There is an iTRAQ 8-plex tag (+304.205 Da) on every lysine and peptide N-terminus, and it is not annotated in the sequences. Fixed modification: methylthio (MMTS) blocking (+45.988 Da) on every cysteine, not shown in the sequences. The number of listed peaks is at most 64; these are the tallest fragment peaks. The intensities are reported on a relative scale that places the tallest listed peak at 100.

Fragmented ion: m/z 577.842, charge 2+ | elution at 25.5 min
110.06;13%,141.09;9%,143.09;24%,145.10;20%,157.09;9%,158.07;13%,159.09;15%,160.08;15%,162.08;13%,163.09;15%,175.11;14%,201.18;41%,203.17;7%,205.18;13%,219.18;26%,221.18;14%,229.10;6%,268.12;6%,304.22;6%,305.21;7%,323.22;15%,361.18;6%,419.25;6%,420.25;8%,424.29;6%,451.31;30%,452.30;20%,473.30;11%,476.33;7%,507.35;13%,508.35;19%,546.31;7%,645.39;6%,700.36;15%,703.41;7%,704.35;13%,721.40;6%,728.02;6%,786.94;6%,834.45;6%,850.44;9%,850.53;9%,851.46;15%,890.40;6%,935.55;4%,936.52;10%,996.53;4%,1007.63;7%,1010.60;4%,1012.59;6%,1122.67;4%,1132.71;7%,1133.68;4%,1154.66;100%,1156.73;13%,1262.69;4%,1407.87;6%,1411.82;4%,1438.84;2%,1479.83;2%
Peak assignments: b2 = 419.25 | y1 = 451.31 | y2 = 508.35 | b7 = 704.35
Proposed peptide: GGGGGGGK
Estimated probability: 0.90
Close rivals: -
Modified residues: only the fixed ones | Calculated mass: 1153.6665 Da | Bond coverage: 3 of 7 | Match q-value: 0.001 | Order not shown by the fragments: G1-G2

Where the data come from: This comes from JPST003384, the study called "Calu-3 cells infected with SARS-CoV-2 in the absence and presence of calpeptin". The sample material stems from Homo sapiens. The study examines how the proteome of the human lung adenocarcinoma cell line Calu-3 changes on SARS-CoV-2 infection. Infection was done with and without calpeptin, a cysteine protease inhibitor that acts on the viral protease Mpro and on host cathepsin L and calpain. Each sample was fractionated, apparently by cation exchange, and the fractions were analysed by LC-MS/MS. Conditions of this sample: strain: Calu-3; material: cells. Proteins were cut into peptides with trypsin. MS used: TripleTOF 5600.